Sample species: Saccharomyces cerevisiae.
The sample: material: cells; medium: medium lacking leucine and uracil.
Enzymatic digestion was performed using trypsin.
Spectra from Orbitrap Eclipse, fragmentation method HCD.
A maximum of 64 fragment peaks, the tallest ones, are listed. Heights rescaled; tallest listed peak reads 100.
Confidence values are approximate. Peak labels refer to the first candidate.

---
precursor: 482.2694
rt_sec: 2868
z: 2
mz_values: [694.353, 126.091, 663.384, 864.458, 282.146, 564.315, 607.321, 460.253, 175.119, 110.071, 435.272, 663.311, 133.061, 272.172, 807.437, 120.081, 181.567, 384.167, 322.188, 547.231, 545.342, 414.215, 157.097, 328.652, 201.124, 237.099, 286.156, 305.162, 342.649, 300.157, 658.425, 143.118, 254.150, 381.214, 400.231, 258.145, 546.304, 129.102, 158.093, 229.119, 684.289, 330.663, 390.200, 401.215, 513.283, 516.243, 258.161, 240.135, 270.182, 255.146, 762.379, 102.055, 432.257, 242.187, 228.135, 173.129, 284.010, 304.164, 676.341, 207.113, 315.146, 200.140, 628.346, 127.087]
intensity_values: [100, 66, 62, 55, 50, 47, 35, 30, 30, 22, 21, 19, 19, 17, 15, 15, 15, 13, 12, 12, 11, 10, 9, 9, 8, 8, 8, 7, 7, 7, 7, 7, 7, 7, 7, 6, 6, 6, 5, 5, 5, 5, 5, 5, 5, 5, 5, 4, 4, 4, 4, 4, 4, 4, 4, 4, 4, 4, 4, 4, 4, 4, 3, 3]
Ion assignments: 175.12 [y1 +R]; 304.16 [y2 +E]; 460.25 [y4 +GV]; 607.32 [y5 +F]; 694.35 [y6 +S]; 807.44 [y7 +I]; 864.46 [y8 +G]; 157.10 [b2 +VG]; 270.18 [b3 +I]; 158.09 [y1-NH3]; 676.34 [y6-H2O]; 129.10 [a2]; 242.19 [a3]; 240.14 [int. GIS-H2O]; 258.15 [int. GIS]; 102.06 [immonium E]; 120.08 [immonium F]
Putative peptide: VGISFGVER
Confidence in the match: near certain
Also possible: none
Formula: C43H70N12O13
Precursor mass error: +5.9 ppm
Matched intensity: 37%
Backbone bonds with an ion: 7 of 8
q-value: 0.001
Protein match: Histidine--tRNA ligase, mitochondrial (HTS1, P07263)
Protein positions: 398-406
Protein's organism: Saccharomyces cerevisiae
Cleavage: one end was not made by the enzyme
Residues whose order the peaks leave open: G6-V7